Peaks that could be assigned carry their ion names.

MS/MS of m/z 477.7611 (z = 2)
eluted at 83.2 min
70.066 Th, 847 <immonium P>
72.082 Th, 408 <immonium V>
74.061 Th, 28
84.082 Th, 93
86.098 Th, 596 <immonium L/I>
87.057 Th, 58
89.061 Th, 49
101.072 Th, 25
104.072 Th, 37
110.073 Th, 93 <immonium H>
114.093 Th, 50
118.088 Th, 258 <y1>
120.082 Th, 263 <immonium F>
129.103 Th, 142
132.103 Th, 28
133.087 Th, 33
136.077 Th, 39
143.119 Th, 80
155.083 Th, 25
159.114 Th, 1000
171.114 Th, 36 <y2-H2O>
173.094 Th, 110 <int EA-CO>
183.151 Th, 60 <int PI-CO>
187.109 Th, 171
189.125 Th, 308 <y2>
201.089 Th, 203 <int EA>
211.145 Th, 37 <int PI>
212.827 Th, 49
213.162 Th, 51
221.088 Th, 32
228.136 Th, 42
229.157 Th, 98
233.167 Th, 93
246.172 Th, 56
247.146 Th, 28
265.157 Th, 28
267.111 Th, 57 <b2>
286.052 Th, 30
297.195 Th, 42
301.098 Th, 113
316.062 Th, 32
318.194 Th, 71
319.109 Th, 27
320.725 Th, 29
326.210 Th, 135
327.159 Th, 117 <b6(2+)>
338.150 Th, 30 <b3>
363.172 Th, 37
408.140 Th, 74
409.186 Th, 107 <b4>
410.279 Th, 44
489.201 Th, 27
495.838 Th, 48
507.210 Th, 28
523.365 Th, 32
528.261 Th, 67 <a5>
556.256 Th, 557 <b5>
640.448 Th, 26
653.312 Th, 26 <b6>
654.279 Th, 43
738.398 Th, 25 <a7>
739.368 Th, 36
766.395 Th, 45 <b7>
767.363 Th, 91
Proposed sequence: HEAAFPIAV (0.99)
Share of listed intensity explained: 56%; Protein: mRNA export factor GLE1 (GLE1, Q53GS7); Organism: Homo sapiens; Neutral mass: 953.508 Da; Stretches of unproven order: H1-E2

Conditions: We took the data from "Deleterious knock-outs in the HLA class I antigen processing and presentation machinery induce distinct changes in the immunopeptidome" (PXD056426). Source organism: Homo sapiens. Sample details: strain: HAP1; material: cultured cells; extract: HLA class I immunopeptides (W6/32 immunoprecipitation). The peptides went into the measurement without being digested by a protease. Tandem mass spectra were obtained on Q Exactive HF by means of HCD fragmentation.